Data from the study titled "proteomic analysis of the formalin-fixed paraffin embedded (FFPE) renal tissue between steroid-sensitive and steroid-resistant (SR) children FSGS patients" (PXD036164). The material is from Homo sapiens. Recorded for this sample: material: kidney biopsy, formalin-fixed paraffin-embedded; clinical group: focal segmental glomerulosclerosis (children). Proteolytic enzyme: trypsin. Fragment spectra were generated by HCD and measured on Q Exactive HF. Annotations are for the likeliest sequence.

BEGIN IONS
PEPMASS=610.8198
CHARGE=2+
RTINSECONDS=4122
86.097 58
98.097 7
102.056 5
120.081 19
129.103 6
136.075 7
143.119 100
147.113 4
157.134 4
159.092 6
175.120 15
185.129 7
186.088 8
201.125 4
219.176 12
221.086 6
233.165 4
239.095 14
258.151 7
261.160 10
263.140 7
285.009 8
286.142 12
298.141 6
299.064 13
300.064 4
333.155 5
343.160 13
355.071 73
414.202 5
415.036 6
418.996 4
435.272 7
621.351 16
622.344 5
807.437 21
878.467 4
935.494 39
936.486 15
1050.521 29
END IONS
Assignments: imm(L/I) at 86.097 | imm(F) at 120.081 | a(1) at 143.119 | imm(W) at 159.092 | y(1) at 175.120 | int. FL-CO at 233.165 | a(2) at 258.151 | int. FL at 261.160 | b(2) at 286.142 | b(3) at 343.160 | b(4) at 414.202 | y(3) at 435.272 | y(4) at 621.351 | y(5) at 807.437 | y(6) at 878.467 | y(7) at 935.494 | y(8) at 1050.521
Match: [Carbamidomethyl]-LDGAWWFLR (fairly confident, 85%)
Calculated monoisotopic mass: 1219.6138 Da
Precursor mass error: +9.2 ppm
Cleavages seen: 7 of 8
From protein: Tubulointerstitial nephritis antigen-like (TINAGL1, Q9GZM7)
Taxon: Homo sapiens
Residues the ladder does not order: F7-L8